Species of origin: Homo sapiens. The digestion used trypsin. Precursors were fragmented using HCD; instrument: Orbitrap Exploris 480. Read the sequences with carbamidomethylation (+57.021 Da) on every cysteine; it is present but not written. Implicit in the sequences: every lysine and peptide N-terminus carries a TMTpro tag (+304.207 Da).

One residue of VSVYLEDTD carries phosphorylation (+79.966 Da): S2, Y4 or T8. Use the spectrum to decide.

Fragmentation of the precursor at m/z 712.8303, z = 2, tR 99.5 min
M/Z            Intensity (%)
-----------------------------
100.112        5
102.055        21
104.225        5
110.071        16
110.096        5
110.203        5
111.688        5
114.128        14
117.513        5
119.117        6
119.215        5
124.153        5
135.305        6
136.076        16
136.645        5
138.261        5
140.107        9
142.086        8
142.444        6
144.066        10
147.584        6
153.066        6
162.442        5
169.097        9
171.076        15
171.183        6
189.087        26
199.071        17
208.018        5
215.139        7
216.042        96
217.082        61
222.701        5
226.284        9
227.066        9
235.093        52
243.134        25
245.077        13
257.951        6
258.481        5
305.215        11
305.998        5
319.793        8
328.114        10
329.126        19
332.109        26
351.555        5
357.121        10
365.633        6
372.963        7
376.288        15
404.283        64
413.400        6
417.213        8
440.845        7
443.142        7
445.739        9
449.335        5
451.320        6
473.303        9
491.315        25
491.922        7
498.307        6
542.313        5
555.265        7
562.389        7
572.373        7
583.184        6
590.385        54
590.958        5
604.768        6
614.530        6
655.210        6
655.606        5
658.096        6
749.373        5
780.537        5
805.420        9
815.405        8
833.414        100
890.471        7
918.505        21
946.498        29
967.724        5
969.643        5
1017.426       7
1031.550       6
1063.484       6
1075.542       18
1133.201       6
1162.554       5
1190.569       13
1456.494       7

A modification at Y4 accounts for b2+ at 491.315 and b3+ at 590.385, whereas one at S2 does not. The fragment evidence, y2+ at 235.093, b4+ at 833.414 and b5+ at 946.498, agrees with Y4 but not with T8. Y4 is the site: VSVY[Phospho]LEDTD.

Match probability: 0.99
What each peak is:
  102.055 immonium E
  136.076 immonium Y
  215.139 internal LE-CO
  216.042 immonium Y(ph)
  217.082 y2-H2O+
  227.066 internal ED-H2O
  235.093 y2+
  243.134 internal LE
  245.077 internal ED
  305.215 intact tag
  329.126 internal Y[Phospho]L-CO
  332.109 y3-H2O+
  357.121 internal Y[Phospho]L
  376.288 a1+
  404.283 b1+
  473.303 b2-H2O+
  491.315 b2+
  562.389 a3+
  572.373 b3-H2O+
  590.385 b3+
  805.420 a4+
  815.405 b4-H2O+
  833.414 b4+
  918.505 a5+
  946.498 b5+
  1075.542 b6+
  1190.569 b7+